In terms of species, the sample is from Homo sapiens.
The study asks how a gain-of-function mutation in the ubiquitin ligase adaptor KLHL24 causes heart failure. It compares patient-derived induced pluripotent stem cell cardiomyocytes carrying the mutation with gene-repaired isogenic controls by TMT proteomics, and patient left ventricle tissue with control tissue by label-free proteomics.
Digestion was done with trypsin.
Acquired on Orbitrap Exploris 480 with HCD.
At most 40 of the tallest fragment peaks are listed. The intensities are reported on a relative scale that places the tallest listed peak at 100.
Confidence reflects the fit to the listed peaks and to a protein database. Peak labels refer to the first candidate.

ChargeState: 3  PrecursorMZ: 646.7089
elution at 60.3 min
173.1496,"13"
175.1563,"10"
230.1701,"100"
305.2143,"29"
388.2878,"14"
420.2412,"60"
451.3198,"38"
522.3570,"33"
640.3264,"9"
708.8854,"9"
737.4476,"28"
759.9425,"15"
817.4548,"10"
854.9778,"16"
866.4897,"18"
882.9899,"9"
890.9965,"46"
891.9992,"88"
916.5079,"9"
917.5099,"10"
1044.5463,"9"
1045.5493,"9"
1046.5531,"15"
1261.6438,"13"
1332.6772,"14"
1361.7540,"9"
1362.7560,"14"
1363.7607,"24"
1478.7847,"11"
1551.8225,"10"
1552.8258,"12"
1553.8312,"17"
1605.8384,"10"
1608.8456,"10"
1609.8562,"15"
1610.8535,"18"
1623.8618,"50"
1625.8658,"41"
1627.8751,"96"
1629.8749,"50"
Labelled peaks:
* 305.2143 = tag ion
* 420.2412 = b1
* 451.3198 = y1
* 522.3570 = y2
* 640.3264 = b3
* 708.8854 = b7²⁺
* 737.4476 = y4
* 759.9425 = y8²⁺
* 866.4897 = y5
ID: [TMTpro]-DYGK[TMTpro]ESQAK[TMTpro] (99%)
Monoisotopic mass: 1937.1040 Da; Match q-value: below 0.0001; From protein: Small ribosomal subunit protein eS12 (RPS12, P25398); Taxon: Homo sapiens; Precursor neutral mass: 1937.105 Da